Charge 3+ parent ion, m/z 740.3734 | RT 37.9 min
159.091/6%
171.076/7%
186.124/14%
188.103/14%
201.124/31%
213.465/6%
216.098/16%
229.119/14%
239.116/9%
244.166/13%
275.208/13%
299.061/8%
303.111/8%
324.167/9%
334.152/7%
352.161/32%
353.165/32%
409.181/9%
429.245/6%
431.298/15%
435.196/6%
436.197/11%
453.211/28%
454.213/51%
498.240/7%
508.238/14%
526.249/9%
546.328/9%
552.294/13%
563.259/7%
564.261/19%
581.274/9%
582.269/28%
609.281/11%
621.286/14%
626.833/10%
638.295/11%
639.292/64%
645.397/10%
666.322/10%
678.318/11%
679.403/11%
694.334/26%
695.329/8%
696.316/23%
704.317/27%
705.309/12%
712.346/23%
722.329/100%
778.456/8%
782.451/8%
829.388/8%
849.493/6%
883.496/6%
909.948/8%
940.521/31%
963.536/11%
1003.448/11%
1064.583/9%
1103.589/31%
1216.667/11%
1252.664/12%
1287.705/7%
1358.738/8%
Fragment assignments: 275.208: y2 | 431.298: y4 | 546.328: y5 | 645.397: y6 | 782.451: y7 | 883.496: y8 | 940.521: y9 | 1103.589: y10 | 552.294: y10²⁺ | 1216.667: y11 | 1287.705: y12 | 1358.738: y13 | 909.948: y16²⁺ | 216.098: b2 | 1003.448: b9 | 498.240: b5-NH3 | 188.103: a2 | 303.111: internal C(cam)AA | 352.161: internal HVD | 409.181: internal HVDG | 453.211: internal THVD | 159.091: immonium W
Top hit: NTGKNWC(cam)AALYGTHVDGVKK
P(correct): 0.99
PTMs: carbamidomethylation on C7 | Bond coverage: 13 of 19 | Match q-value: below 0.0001 | Taxon: Dreissena polymorpha | Observed mass: 2218.098 Da

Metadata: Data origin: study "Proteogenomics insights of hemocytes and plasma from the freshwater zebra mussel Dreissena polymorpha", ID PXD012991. Material from Dreissena polymorpha was analysed. Cleavage enzyme: trypsin. MS used: Q Exactive.